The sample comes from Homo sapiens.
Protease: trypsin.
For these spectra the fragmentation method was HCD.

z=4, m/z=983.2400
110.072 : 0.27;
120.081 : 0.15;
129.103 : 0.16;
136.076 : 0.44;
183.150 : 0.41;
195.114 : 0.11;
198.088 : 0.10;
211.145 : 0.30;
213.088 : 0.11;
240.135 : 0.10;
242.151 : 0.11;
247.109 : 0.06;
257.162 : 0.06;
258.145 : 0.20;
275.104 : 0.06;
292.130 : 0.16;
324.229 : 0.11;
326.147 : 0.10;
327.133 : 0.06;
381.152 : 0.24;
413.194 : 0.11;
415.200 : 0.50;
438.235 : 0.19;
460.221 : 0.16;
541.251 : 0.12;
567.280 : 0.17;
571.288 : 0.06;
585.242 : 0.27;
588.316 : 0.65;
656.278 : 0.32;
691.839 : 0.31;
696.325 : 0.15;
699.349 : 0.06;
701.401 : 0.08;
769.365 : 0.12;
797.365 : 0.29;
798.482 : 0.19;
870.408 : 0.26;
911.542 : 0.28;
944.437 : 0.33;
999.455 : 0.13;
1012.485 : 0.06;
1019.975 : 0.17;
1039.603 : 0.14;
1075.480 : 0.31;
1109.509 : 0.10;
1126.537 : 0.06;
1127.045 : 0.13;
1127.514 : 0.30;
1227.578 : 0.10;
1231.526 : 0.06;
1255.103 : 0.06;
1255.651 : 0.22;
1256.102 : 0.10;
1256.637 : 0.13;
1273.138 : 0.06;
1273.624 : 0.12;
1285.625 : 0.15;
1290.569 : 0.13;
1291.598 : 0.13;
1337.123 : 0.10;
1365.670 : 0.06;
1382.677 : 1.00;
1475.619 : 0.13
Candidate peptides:
  [Carbamyl]-KYQKPIIQSEYGAETIAGFHQDPPLMFTEEYQK (0.90)
Modifications: carbamylation on the N-terminus; Molecular formula: C179H265N43O55S; Calculated mass: 3928.8982 Da; Explained intensity: 44%; Bonds covered: 10 of 32; Source protein: Beta-glucuronidase (GUSB, P08236); Observed mass: 3928.931 Da; Order not fixed by the main ion series: K1-Y11, G12-E14, T15-D22, P24-L25, Y31-K33
Fragment matches: 1382.677 (y11), 136.076 (immonium Y), 944.437 (y7), 691.839 (y11++), 1075.480 (y8), 797.365 (y6), 110.072 (immonium H), 381.152 (HQD internal), 258.145 (y2-NH3), 438.235 (y3), 567.280 (y4), 129.103 (y1-H2O), 292.130 (YGA internal), 1285.625 (y10), 120.081 (immonium F), 696.325 (y5), 1127.045 (y19++ M+1), 242.151 (IAG internal), 413.194 (FHQ internal), 324.229 (PII internal), 257.162 (y2-H2O), 1126.537 (y19++), 1255.103 (y22++)